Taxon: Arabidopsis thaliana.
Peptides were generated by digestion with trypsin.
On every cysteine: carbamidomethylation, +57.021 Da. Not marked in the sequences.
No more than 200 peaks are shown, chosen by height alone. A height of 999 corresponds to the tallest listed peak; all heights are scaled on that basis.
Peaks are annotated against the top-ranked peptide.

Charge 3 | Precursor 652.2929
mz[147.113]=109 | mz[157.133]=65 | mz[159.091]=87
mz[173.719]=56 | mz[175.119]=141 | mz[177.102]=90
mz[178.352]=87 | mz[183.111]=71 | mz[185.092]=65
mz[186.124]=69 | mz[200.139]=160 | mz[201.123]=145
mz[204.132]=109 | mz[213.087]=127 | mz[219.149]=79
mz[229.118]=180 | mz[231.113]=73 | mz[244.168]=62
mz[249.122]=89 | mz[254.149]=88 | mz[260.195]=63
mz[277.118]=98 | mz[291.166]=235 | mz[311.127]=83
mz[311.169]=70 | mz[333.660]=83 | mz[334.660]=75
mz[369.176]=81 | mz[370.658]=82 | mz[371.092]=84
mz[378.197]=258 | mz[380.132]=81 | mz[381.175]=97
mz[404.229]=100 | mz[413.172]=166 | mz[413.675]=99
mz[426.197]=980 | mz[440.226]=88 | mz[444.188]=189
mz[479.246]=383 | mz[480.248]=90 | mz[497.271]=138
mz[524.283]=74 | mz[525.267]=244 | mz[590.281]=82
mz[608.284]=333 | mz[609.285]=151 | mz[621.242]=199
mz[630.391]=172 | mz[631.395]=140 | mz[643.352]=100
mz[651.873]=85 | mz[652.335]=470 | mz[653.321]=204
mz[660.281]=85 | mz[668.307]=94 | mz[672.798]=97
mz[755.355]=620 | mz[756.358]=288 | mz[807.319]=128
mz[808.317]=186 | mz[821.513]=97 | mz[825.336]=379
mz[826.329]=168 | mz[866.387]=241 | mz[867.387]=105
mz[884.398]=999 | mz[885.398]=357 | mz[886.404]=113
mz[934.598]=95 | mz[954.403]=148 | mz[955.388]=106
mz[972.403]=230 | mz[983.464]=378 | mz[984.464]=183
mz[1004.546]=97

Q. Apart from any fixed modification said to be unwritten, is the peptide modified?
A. Modifications to report: none.

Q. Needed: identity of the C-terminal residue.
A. K, lysine.

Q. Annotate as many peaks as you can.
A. y1+ at 147.113 | y2+ at 204.132 | y3+ at 291.166 | y4+ at 378.197 | y5+ at 479.246 | y6+ at 608.284 | y7+ at 755.355 | y8+ at 884.398 | y9+ at 983.464 | b5+ at 621.242 | b7+ at 825.336 | b8+ at 972.403 | y2-H2O+ at 186.124 | y6-H2O+ at 590.281 | y7-H2O++ at 369.176 | y8-H2O+ at 866.387 | b4-NH3+ at 444.188 | b7-H2O+ at 807.319 | b7-NH3+ at 808.317 | b8-H2O+ at 954.403 | int VE-CO at 201.123 | int VE at 229.118 | int EF-CO at 249.122 | int EF at 277.118 | y5+ isotope at 480.248 | y6+ isotope at 609.285 | y7+ isotope at 756.358 | y8-H2O+ isotope at 867.387 | y8+ isotope at 885.398 | y8+ 2nd isotope at 886.404 | y9+ isotope at 984.464

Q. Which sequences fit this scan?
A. QQGFCFGFVEFETSSGK
P(correct): 0.99
Next best: none

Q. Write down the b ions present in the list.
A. b5, b7 and b8.

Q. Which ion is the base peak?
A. The ion y8+ gives the peak at m/z 884.398; it corresponds to the last 8 residues (EFETSSGK), charge 1+.

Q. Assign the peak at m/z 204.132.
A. The peak at m/z 204.132 comes from y2+, that is, the last 2 residues (GK), charge 1+.

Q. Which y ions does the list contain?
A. y1, y2, y3, y4, y5, y6, y7, y8 and y9.